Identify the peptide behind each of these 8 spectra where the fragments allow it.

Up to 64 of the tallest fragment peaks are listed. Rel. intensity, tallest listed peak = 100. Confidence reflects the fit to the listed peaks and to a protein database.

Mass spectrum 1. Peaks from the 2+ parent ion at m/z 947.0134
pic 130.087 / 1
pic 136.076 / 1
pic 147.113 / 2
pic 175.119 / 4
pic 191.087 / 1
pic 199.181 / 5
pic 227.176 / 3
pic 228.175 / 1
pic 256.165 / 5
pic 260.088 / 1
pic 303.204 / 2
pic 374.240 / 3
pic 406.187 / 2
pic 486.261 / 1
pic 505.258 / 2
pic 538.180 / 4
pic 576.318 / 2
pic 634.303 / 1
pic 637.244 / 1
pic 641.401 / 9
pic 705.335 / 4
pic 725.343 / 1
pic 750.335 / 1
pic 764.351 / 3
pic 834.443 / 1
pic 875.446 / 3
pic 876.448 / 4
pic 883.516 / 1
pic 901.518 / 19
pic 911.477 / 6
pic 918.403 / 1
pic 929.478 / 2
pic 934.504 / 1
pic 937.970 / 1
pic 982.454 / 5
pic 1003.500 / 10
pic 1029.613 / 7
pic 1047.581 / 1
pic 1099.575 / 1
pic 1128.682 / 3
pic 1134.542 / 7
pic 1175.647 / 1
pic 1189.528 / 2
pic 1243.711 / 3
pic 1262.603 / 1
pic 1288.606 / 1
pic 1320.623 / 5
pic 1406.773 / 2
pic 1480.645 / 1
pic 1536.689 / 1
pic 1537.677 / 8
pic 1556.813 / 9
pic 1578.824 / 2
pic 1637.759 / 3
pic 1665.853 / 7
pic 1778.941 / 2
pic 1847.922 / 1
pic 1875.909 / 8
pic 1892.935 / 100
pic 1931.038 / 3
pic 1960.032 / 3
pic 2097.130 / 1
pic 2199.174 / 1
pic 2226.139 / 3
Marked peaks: 130.087 = y1-17, 136.076 = immonium Y, 147.113 = y1, 199.181 = a2, 227.176 = b2, 260.088 = int SGD, 303.204 = y3, 374.240 = y4, 486.261 = b5, 641.401 = y7, 764.351 = b7, 901.518 = y9, 1029.613 = y10, 1128.682 = y11, 1243.711 = y12, 1406.773 = y13, 1578.824 = y15, 1665.853 = y16, 1778.941 = y17
What it could be:
1. LLSGDYDVKPYPGIAGVK at M+1 | 0.99
Molecular formula: C88H138N20O26
Monoisotopic mass: 1891.0091 Da
Neutral mass: 1892.012 Da (M+1 peak)

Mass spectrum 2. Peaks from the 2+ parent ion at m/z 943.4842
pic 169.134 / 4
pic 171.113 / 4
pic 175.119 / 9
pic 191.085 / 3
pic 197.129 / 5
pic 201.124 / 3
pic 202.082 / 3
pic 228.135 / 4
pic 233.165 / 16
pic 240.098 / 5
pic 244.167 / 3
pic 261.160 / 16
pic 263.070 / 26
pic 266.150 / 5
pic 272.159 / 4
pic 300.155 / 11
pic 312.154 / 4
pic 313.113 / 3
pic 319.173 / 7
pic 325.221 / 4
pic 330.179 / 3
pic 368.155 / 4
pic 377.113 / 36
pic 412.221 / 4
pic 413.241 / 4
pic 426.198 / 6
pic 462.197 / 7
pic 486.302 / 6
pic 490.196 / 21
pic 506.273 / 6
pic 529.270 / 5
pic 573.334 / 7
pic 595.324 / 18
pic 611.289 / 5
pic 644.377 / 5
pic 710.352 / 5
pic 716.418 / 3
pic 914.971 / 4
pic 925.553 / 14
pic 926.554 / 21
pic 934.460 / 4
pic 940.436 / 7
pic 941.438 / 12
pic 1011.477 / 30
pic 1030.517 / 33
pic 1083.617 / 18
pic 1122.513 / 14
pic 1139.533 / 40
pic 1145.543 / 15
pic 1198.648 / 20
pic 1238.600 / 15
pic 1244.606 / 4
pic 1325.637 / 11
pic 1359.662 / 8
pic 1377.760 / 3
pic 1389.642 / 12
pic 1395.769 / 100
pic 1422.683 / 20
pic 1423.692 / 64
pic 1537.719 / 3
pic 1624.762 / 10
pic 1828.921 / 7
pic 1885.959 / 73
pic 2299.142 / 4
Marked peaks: 175.119 = y1, 263.070 = b2, 313.113 = b3-64, 377.113 = b3, 426.198 = b4-64, 486.302 = y4, 490.196 = b4, 573.334 = y5, 644.377 = y6, 925.553 = y9, 926.554 = y9 isotope, 1083.617 = y11, 1198.648 = y12, 1377.760 = y14-17
What it could be:
1. M[Oxidation]DNLPVDGTPLAASPLTR at M+2 | 0.99
Molecular formula: C80H134N22O28S
Monoisotopic mass: 1882.9459 Da
Neutral mass: 1884.954 Da (M+2 peak)

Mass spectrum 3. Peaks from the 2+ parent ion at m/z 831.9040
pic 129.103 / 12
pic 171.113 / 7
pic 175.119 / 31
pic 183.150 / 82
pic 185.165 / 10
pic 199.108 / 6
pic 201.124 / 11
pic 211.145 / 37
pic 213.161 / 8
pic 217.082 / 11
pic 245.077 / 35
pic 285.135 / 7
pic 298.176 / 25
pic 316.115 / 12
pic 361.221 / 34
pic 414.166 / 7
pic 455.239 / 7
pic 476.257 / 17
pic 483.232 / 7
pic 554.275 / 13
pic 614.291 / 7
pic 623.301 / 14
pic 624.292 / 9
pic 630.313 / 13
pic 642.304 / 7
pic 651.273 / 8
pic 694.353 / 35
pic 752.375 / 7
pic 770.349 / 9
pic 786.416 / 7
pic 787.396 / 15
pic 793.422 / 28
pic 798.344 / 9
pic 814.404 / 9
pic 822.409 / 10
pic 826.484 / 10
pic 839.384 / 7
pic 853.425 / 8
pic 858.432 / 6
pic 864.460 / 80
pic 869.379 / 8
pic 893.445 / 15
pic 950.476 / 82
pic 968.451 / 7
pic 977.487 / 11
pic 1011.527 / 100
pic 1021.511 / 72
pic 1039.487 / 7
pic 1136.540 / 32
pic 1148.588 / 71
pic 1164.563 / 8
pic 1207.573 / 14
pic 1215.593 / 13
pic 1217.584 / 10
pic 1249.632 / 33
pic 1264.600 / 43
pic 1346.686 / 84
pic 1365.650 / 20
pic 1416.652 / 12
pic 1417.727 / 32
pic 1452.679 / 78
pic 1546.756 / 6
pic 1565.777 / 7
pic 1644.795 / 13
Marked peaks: 171.113 = int AV, 175.119 = y1, 199.108 = int PT, 217.082 = a2, 245.077 = b2, 285.135 = int HF, 316.115 = b3, 361.221 = y3, 455.239 = int HFAV, 554.275 = int PTHFA, 651.273 = b6, 694.353 = y6, 770.349 = a7, 793.422 = y7, 798.344 = b7, 864.460 = y8, 869.379 = b8, 968.451 = b9, 1011.527 = y9, 1039.487 = b10, 1148.588 = y10, 1249.632 = y11, 1346.686 = y12, 1417.727 = y13, 1546.756 = y14
What it could be:
1. DEAPTHFAVAFDVSR at M+1 | 0.99
Molecular formula: C74H108N20O24
Monoisotopic mass: 1660.7845 Da
Neutral mass: 1661.793 Da (M+1 peak)

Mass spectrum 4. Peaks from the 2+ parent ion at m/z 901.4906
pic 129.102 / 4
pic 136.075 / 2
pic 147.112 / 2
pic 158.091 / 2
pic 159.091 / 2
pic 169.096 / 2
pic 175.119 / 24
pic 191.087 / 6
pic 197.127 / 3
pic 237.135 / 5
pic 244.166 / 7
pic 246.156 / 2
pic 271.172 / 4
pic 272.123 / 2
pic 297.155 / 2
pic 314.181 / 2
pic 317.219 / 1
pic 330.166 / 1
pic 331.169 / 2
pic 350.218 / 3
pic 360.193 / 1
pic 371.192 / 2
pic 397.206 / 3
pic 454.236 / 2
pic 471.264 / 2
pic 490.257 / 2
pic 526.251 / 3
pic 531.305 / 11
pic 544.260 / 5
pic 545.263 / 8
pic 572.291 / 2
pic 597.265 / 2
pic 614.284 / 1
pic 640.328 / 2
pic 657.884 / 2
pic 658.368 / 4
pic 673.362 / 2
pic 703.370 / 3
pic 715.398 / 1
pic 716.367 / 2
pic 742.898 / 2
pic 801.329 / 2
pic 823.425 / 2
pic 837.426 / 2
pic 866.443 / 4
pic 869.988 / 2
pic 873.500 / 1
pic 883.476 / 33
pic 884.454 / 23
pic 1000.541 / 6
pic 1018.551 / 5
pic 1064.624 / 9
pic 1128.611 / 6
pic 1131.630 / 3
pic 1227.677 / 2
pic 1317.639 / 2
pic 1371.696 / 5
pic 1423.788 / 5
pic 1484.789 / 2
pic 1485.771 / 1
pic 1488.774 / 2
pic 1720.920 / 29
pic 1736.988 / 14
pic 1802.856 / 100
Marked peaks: no ion series assigned
What it could be: no peptide assigned
Neutral mass: 1800.967 Da

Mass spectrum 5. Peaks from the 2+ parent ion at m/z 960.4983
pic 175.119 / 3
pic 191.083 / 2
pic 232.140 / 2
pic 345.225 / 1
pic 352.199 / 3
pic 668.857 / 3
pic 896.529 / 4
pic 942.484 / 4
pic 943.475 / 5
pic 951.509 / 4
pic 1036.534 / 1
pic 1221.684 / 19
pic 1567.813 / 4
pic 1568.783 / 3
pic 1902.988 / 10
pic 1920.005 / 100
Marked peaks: 175.119 = y1, 352.199 = b3, 1036.534 = y10, 1567.813 = y15
What it could be:
1. TLHPASYIAPAAPGHPYR at M+1 | 0.55
Neutral mass: 1918.982 Da (M+1 peak)

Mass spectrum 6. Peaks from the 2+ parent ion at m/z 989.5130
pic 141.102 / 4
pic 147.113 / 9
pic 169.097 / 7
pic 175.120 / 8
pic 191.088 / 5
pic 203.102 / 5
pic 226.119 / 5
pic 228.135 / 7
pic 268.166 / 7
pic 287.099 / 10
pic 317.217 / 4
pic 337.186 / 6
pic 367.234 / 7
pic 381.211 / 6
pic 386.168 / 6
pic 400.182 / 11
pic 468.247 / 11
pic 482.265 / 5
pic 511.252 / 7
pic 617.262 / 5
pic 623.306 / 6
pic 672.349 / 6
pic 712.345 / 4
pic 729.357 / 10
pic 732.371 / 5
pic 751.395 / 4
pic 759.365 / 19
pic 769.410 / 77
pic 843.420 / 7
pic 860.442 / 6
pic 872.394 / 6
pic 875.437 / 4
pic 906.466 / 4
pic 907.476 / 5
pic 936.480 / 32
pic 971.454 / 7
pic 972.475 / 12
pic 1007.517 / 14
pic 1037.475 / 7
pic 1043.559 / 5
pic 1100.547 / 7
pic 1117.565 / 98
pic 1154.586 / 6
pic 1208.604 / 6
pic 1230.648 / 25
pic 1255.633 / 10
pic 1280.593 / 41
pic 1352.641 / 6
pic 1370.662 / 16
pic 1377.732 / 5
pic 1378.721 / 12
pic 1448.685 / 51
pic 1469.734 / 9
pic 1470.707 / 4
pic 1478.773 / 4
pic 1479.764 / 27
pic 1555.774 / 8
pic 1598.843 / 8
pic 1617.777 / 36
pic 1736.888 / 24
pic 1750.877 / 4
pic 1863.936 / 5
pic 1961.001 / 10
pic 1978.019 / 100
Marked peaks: 147.113 = y1, 228.135 = b2, 287.099 = int NGD, 317.217 = y3, 386.168 = int NGDV, 400.182 = b4, 623.306 = int PPEEAV, 672.349 = y6, 729.357 = b7-18, 751.395 = y7-18, 769.410 = y7, 843.420 = b8-17, 860.442 = b8, 875.437 = y16^2, 906.466 = y8, 907.476 = y8 isotope, 1100.547 = y10-17, 1117.565 = y10, 1208.604 = b11, 1230.648 = y11, 1377.732 = y12, 1478.773 = y13, 1479.764 = y13 isotope, 1863.936 = y17
What it could be:
1. INGDVTFLPNHPPEEAVK at M+1 | 0.99
Molecular formula: C89H137N23O28
Monoisotopic mass: 1976.0003 Da
Neutral mass: 1977.011 Da (M+1 peak)

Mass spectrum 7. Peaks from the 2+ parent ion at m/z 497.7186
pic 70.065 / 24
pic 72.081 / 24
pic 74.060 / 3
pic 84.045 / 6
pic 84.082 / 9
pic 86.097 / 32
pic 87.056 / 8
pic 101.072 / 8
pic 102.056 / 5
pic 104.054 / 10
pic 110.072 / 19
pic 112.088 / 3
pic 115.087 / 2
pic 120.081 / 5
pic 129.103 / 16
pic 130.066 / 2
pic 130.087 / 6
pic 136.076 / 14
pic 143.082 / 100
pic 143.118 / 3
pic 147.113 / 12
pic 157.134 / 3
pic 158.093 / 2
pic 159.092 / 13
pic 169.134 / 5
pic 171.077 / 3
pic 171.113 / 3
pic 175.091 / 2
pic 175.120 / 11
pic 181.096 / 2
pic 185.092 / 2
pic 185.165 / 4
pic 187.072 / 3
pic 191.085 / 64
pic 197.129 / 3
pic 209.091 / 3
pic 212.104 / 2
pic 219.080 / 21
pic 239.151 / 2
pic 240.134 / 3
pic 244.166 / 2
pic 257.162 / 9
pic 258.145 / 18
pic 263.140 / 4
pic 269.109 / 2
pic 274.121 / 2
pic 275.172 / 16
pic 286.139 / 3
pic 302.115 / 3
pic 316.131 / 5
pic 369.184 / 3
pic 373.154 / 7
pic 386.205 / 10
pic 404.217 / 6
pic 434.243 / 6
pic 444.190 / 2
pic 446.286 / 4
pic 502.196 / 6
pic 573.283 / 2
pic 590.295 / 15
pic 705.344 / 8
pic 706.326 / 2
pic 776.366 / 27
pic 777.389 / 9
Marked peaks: 84.045 = immonium E-18, 84.082 = immonium K-17, 101.072 = immonium Q, 102.056 = immonium E, 104.054 = immonium M, 129.103 = y1-18, 130.087 = y1-17, 147.113 = y1, 159.092 = immonium W, 191.085 = a2, 219.080 = b2, 257.162 = y2-18, 258.145 = y2-17, 275.172 = y2, 373.154 = int ADW, 386.205 = y3-18, 404.217 = y3, 444.190 = int WEQ, 502.196 = int ADWE, 590.295 = y4, 776.366 = y6
What it could be:
1. SMADWEQK | 0.99
Molecular formula: C42H63N11O15S
Monoisotopic mass: 993.4226 Da
Neutral mass: 993.423 Da
Cleavage: one end was not made by the enzyme

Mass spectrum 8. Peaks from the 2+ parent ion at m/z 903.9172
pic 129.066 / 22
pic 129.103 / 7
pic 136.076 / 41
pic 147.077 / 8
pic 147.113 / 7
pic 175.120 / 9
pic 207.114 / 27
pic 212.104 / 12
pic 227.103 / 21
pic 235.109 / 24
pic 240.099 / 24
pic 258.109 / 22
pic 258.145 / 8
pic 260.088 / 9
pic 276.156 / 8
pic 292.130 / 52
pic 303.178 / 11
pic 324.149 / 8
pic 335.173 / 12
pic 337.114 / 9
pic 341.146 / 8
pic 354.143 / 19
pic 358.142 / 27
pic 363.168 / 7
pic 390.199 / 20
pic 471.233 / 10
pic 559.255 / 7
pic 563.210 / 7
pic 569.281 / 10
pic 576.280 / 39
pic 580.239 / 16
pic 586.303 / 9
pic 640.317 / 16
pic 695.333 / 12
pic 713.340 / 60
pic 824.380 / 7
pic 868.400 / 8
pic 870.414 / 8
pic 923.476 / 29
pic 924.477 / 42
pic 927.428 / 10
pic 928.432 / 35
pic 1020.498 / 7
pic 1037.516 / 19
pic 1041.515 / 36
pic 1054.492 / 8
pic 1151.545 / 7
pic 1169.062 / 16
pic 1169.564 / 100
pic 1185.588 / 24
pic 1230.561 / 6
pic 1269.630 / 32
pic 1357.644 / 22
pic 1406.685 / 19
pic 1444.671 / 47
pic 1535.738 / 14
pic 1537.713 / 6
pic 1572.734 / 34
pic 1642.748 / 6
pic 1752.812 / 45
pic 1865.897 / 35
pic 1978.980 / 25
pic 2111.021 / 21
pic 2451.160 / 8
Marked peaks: 129.103 = y1-18, 136.076 = immonium Y, 147.113 = y1, 207.114 = a2, 235.109 = b2, 258.145 = y2-18, 260.088 = int SGD, 276.156 = y2, 292.130 = b3, 335.173 = a4, 363.168 = b4, 390.199 = y3, 559.255 = y4-17, 576.280 = y4, 695.333 = y5-18, 713.340 = y5, 923.476 = y7, 924.477 = y7 isotope, 1020.498 = y8-17, 1037.516 = y8, 1230.561 = b12
What it could be:
1. YAGASGDFNPIHWNEK at M+1 | 0.98
Molecular formula: C82H112N22O25
Monoisotopic mass: 1804.8169 Da
Neutral mass: 1805.820 Da (M+1 peak)

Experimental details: Sample source (organism): Streptomyces rimosus subsp. rimosus. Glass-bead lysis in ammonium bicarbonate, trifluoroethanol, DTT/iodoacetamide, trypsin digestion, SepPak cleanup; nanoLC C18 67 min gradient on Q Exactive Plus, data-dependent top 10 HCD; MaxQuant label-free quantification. The protein sample was treated with trypsin for digestion. Note that fragments of known charge are reported as if singly charged.